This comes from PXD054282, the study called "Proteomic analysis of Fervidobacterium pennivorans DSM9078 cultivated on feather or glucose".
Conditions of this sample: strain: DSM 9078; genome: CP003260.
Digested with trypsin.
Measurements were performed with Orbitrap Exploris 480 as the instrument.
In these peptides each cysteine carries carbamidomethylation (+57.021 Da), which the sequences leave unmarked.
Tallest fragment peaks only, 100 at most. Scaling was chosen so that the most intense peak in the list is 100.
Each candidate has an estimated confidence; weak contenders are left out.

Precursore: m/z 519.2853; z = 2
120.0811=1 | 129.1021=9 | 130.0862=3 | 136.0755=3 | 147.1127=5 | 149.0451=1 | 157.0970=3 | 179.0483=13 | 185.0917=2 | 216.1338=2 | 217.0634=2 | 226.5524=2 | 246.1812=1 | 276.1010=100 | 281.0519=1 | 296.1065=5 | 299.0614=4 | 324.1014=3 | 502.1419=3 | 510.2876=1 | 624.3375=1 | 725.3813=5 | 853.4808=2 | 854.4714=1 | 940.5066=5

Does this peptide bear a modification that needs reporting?
None to report.

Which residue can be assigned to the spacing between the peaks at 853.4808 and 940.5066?
A residue mass of 87.0320, that of serine (S), matches the observed gap of 87.0258.

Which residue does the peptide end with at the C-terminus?
Residue: lysine (K).

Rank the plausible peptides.
PSKTNYTVK (99%)

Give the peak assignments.
- y1-H2O, 129.1021
- y8, 940.5066
- y1, 147.1127
- y6, 725.3813
- a2, 157.0970
- y1-NH3, 130.0862
- Y immonium, 136.0755
- y7, 853.4808
- b2, 185.0917
- y2, 246.1812
- y5, 624.3375
- y4, 510.2876

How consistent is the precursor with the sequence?
Calculated m/z: 519.2849; error: +0.7 ppm.

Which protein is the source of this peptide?
Lipoprotein (Ferpe_0451, H9UAP8), residues 105 to 113.

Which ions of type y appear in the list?
y1, y2, y4, y5, y6, y7 and y8.